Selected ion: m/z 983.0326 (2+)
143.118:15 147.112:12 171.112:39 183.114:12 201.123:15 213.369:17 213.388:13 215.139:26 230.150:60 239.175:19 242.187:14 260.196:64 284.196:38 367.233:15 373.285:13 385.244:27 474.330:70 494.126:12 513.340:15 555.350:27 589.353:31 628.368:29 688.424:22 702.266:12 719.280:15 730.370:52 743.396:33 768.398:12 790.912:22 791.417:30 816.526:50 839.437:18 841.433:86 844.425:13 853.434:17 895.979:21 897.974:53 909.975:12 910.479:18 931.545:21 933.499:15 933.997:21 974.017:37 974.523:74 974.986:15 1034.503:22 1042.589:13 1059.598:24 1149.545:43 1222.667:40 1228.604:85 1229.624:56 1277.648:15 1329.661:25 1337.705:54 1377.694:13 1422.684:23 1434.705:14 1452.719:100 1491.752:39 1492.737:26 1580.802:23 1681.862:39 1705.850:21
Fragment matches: 1452.72 [y(12)]; 841.43 [y(14)²⁺]; 974.52 [parent-NH3²⁺]; 474.33 [y(4)]; 260.20 [y(2)]; 230.15 [TK internal]; 1337.71 [y(11)]; 897.97 [y(15)²⁺]; 816.53 [y(7)]; 1149.55 [b(10)]; 1222.67 [y(10)]; 1681.86 [y(14)]; 171.11 [b(2)]; 1491.75 [b(13)]; 284.20 [b(3)]; 974.02 [parent-H2O²⁺]; 743.40 [b(7)]; 589.35 [y(5)]; 791.42 [y(13)²⁺+i]; 628.37 [b(6)]; 385.24 [b(4)]; 215.14 [IT internal]; 1059.60 [y(9)]; 1580.80 [y(13)]; 1034.50 [b(9)]; 688.42 [y(6)]; 790.91 [y(13)²⁺]; 931.55 [y(8)]; 1705.85 [b(15)]; 934.00 [y(16)²⁺+i]; 910.48 [b(16)²⁺+i]; 853.43 [b(15)²⁺]; 933.50 [y(16)²⁺]; 143.12 [a(2)]; 513.34 [b(5)]; 1277.65 [b(11)]; 367.23 [b(4)-H2O]; 242.19 [y(2)-H2O]; 1434.71 [y(12)-H2O]; 1042.59 [y(9)-NH3]; 373.29 [y(3)]; 844.43 [b(15)-H2O²⁺]; 147.11 [y(1)]; 909.98 [b(16)²⁺]
Call: VAITKDDYQDKVDTILK
Confidence in the match: 99%
Formula: C87H145N21O30; Theoretical neutral mass: 1964.0466 Da; Matched intensity: 75%; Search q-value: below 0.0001; Neutral mass: 1964.051 Da

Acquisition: Organism of origin: Maribacter sp. MAR_2009_72. The study asks how particle-associated Maribacter strains degrade laminarin without a canonical polysaccharide utilization locus. Maribacter sp. MAR_2009_72 was grown on limiting casamino acids alone or with added laminarin, glucose or galactose, in triplicate cultures, and whole-cell proteomes were compared. Conditions of this sample: strain: MAR_2009_72 (DSM 29384); material: cells; medium: HaHa_100V with 0.3 g/L casamino acids; treatment: galactose; dose: 2 g/L; time: harvest at OD600 0.25. Digestion of the proteins employed trypsin. The fragmentation method was HCD, and the measurements were made on Q Exactive HF.